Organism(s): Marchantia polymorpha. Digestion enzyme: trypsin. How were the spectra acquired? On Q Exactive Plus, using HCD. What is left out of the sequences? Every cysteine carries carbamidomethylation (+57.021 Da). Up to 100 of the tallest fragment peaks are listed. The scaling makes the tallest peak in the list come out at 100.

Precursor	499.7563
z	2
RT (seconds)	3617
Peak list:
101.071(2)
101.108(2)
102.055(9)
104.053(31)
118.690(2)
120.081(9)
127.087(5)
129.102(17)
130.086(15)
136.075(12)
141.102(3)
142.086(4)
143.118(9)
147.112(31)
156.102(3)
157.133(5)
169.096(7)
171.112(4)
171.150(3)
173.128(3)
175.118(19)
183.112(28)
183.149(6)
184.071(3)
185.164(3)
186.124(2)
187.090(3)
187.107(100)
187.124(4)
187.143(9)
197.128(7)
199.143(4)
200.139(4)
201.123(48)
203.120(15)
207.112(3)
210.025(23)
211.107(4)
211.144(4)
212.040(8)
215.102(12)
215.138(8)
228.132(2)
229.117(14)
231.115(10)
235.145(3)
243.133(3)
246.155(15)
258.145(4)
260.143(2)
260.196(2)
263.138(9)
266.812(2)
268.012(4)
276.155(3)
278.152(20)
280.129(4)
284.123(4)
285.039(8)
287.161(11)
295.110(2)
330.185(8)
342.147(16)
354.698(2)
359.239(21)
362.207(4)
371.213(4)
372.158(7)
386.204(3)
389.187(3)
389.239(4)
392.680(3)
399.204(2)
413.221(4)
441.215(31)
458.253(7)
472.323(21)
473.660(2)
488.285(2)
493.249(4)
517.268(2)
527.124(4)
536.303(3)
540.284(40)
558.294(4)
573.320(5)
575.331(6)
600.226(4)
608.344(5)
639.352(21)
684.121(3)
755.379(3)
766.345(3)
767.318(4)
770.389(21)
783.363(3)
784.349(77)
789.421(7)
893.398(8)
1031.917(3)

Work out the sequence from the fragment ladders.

Precursor at m/z 499.7563 and 2+, hence neutral mass 997.498 Da.

y series, read from the C-terminus, starting from water plus a proton (19.018):
y1 147.112: +128.094 = K
y2 278.152: +131.040 = M
y3 441.215: +163.063 = Y
y4 540.284: +99.069 = V
y5 639.352: +99.068 = V
y6 770.389: +131.037 = M
MH+ exceeds the last y ion by 228.12, corresponding to possibly D + L/I, or E + V

b series, read from the N-terminus, starting from a proton (1.007):
b2 229.117: +228.110 = possibly D + L/I, or E + V, or M + P
b? 558.294: +329.177 = an open gap
Beyond the last b ion, up to the whole peptide (MH+, less water): 422.20 = an open gap

Combined: [228.110]MVVYMK. These steps give only the mass of each gap.

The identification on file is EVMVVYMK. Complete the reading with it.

Gap 228.110 -> EV (228.111)
Whole peptide: calculated 997.498 Da, measured 997.498.

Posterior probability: 0.99
Peak identities: 101.108 (imm(K)) | 102.055 (a1) | 104.053 (imm(M)) | 129.102 (y1-H2O) | 130.086 (y1-NH3) | 136.075 (imm(Y)) | 147.112 (y1) | 201.123 (a2) | 211.107 (b2-H2O) | 229.117 (b2) | 260.143 (y2-H2O) | 278.152 (y2) | 330.185 (internal VMV) | 342.147 (b3-H2O) | 362.207 (internal VVY) | 441.215 (y3) | 493.249 (internal MVVY) | 540.284 (y4) | 558.294 (b5) | 639.352 (y5) | 770.389 (y6)